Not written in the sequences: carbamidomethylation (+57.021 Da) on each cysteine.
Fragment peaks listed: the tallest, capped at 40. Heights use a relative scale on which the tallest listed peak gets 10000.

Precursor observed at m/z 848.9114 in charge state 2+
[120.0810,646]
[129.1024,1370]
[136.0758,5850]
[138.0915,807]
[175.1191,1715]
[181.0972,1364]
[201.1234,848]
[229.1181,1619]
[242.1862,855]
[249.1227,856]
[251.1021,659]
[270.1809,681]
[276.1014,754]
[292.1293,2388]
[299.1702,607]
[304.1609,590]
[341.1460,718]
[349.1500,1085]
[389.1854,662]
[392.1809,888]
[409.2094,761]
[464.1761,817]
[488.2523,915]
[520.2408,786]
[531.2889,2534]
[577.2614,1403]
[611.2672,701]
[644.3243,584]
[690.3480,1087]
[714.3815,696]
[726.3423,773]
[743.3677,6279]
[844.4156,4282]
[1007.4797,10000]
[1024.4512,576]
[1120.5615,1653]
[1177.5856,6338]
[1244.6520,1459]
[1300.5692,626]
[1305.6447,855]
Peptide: LDYQGIYTPDQVER
How sure: high, 99%
Formula: C75H113N19O26; Theoretical neutral mass: 1695.8104 Da; Precursor error: -1.3 ppm; Backbone bonds with an ion: 10 of 13; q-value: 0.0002; Neutral mass: 1695.808 Da; Residues the ladder does not order: L1-D2, P9-D10, Q11-V12
Marked peaks: y(1)+ 175.1191 | y(2)+ 304.1609 | y(4)+ 531.2889 | y(6)+ 743.3677 | y(7)+ 844.4156 | y(8)+ 1007.4797 | y(9)+ 1120.5615 | y(10)+ 1177.5856 | y(11)+ 1305.6447 | b(2)+ 229.1181 | b(3)+ 392.1809 | b(4)+ 520.2408 | b(5)+ 577.2614 | b(6)+ 690.3480 | y(6)-NH3+ 726.3423 | y(11)-H2O++ 644.3243 | a(2)+ 201.1234 | int(YQ) 292.1293 | int(QGI) 299.1702 | int(PDQ) 341.1460 | int(YQG) 349.1500 | int(DYQG) 464.1761 | immonium Y 136.0758

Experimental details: Conditions of this sample: method: data-dependent acquisition. The proteins had been digested by trypsin. Fragmentation was done with HCD.